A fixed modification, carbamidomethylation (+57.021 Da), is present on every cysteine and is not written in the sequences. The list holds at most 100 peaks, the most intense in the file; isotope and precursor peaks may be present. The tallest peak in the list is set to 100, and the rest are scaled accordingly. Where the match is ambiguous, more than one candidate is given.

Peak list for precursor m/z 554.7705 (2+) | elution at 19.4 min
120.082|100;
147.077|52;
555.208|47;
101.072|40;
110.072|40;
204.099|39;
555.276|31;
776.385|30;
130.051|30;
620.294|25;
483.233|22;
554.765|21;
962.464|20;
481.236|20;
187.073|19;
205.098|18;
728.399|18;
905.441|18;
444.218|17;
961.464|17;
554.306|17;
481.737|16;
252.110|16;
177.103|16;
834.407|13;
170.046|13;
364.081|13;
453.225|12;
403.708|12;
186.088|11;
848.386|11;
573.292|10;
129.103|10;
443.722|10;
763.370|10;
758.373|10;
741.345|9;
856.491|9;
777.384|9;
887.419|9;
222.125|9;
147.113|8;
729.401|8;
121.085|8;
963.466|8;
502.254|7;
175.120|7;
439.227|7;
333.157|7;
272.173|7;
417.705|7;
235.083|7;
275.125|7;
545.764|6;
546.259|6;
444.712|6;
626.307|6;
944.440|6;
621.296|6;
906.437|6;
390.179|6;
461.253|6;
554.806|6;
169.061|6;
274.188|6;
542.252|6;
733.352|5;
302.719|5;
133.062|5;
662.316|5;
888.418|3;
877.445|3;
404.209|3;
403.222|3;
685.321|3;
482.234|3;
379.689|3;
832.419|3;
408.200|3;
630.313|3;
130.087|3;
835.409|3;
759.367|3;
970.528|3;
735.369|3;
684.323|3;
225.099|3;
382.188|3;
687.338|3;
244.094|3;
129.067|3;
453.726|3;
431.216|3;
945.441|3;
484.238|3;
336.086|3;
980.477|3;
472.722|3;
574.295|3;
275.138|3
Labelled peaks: 147.077 y1 +Q, 204.099 y2 +G, 275.138 y3 +A, 483.233 y5 +HA, 620.294 y6 +H, 776.385 y8 +GV, 961.464 y10 +GQ, 481.236 y10²⁺, 205.098 b2 +FG, 333.157 b3 +Q, 390.179 b4 +G, 626.307 b6 +VH, 763.370 b7 +H, 382.188 b7²⁺, 834.407 b8 +A, 417.705 b8²⁺, 905.441 b9 +A, 453.225 b9²⁺, 962.464 b10 +G, 129.067 y1-H2O, 130.051 y1-NH3, 186.088 y2-H2O, 187.073 y2-NH3, 444.218 b9-H2O²⁺, 444.712 b9-NH3²⁺, 177.103 a2, 735.369 a7, 877.445 a9, 545.764 precursor-H2O²⁺, 546.259 precursor-NH3²⁺, 275.125 int(HH), 431.216 int(GVHH), 101.072 Imm-Q, 110.072 Imm-H, 120.082 Imm-F, 121.085 Imm-F 13C, 453.726 b9²⁺ 13C, 481.737 y10²⁺ 13C, 482.234 y10²⁺ 13C2, 484.238 y5 13C, 621.296 y6 13C, 777.384 y8 13C, 835.409 b8 13C, 906.437 b9 13C, 963.466 b10 13C
Possible sequences:
1) FGQGVHHAAGQ	99%
PTMs: none | Chemical formula: C48H69N17O14 | Matched intensity: 61% | Backbone bonds with an ion: 10 of 10 | Protein match: Suprabasin (SBSN, Q6UWP8) | Taxon: Homo sapiens | Order not fixed by the main ion series: none

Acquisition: Sample source (organism): Homo sapiens. Experimental condition: material: saliva; clinical group: healthy; fraction: 8. Fragment ions were generated by HCD.